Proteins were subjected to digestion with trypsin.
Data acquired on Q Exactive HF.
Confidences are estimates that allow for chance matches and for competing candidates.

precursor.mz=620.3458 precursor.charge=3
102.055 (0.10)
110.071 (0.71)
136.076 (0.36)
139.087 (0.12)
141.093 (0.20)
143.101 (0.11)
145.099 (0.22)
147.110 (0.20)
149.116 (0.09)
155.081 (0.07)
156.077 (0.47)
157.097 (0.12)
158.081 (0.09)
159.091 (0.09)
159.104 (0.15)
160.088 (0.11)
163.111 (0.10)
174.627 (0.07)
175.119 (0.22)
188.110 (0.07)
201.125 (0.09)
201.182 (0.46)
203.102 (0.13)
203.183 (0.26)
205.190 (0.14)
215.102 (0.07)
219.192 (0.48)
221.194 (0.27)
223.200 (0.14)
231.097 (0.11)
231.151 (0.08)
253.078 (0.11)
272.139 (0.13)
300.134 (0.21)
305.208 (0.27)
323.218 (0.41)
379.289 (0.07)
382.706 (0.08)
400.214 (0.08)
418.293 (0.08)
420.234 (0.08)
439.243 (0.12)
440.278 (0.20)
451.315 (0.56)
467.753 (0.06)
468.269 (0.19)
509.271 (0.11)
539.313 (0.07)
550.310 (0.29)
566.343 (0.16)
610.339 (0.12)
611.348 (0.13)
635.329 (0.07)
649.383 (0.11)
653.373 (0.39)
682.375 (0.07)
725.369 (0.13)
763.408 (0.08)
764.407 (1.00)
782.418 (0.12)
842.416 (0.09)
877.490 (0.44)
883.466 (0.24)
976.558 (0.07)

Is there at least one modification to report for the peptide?
Yes, this peptide has an iTRAQ 8-plex tag on the N-terminus and an iTRAQ 8-plex tag on K12.

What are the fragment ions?
y1 +K[+304.2054]: 451.32
y2 +D: 566.34
y3 +S: 653.37
y4 +E: 782.42
y5 +T: 883.47
b3 +[+304.2054]-SSA: 550.31
b4 +V: 649.38
b5 +D: 764.41
b6 +L: 877.49
b7 +V: 976.56
y4-H2O 2+: 382.71
immonium E: 102.06

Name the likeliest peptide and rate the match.
* [+304.2054]-SSAVDLVTESDK[+304.2054]: 99%

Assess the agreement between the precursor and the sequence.
The theoretical m/z is 620.3454, which gives an error of +0.6 ppm.

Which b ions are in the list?
b3, b4, b5, b6 and b7.

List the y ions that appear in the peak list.
y1, y2, y3, y4 and y5.

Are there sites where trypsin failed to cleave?
No, none.